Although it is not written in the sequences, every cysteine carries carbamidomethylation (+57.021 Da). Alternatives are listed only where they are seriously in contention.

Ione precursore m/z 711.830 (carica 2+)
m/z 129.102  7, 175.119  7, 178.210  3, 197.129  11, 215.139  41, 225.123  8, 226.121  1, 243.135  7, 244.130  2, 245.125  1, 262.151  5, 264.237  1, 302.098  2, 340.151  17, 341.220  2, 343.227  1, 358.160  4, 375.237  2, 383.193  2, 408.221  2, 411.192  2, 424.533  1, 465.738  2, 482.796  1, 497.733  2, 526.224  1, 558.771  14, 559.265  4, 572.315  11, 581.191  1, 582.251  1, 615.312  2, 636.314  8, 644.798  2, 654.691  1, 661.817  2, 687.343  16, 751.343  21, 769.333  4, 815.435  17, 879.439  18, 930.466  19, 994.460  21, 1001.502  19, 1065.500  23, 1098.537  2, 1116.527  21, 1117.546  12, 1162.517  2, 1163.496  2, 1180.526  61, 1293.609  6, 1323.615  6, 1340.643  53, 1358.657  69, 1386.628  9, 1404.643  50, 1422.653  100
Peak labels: y1 175.119 | a2 215.139 | b2-H2O 225.123 | b2 243.135 | y2-NH3 245.125 | y2 262.151 | internal-DAD 302.098 | b3-H2O 340.151 | b3 358.160 | y3 375.237 | b4-H2O 411.192 | y8-CH4SO++ 465.738 | y8++ 497.733 | y5-CH4SO 572.315 | y10-NH3++ 582.251 | y5 636.314 | y6-CH4SO 687.343 | y6 751.343 | b7-H2O 769.333 | y7-CH4SO 815.435 | y7 879.439 | y8-CH4SO 930.466 | y8 994.460 | y9-CH4SO 1001.502 | y9 1065.500 | y10-CH4SO 1116.527 | y10-H2O 1162.517 | y10-NH3 1163.496 | y10 1180.526 | y11 1293.609 | prec 1422.653
Best hit: EIDADKDNM[+15.9949]LSR, probability 99%
Mods: oxidation on M9; Share of listed intensity explained: 64%; Bonds covered: 10 of 11; Measured neutral mass: 1421.645 Da

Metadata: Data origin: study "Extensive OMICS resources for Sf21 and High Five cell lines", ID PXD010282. Species in the dataset: Spodoptera frugiperda and Trichoplusia ni. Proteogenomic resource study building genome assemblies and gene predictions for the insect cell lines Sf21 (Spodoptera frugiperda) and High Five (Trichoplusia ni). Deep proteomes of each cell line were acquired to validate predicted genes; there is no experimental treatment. Recorded for this sample: strain: High Five; material: cells; extract: tryptic peptides, high pH reversed-phase prefractionated; method: MaxQuant Andromeda peak list, HCD FTMS. Cleaved with trypsin. The software merged each recognised isotope cluster into one peak at charge 1.